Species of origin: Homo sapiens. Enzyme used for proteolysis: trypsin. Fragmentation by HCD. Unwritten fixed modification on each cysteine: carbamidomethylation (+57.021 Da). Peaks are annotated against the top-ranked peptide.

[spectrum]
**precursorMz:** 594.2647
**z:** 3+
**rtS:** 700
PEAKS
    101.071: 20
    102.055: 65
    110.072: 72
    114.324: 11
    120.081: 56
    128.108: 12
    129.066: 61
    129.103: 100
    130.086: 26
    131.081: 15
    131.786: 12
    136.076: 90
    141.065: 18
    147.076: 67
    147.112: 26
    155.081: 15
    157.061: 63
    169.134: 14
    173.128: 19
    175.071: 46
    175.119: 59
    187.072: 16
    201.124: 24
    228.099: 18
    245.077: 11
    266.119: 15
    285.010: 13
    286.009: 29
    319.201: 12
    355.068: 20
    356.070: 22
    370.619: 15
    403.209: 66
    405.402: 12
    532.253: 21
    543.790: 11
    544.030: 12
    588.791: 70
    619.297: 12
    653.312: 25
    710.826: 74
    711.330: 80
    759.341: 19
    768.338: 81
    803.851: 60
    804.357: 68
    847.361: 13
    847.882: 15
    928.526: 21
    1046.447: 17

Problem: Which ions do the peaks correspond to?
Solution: 102.055 [E immonium], 147.076 [a2+], 157.061 [b2-H2O+], 175.071 [b2+], 175.119 [y1+], 187.072 [internal-AD], 228.099 [b3-H2O+], 245.077 [internal-DE], 266.119 [y4-NH3++], 403.209 [y6++], 532.253 [y8++], 588.791 [y9++], 653.312 [y10++], 710.826 [y11++], 711.330 [y11++ 13C], 759.341 [y12-H2O++], 768.338 [y12++]

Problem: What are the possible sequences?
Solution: SSADDEIEETRVNCR
Posterior probability: 0.99

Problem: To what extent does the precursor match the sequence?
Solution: The theoretical m/z is 594.2637, which gives an error of +1.6 ppm.

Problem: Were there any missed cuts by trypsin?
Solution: Cleavage did not occur after R11; the total is 1.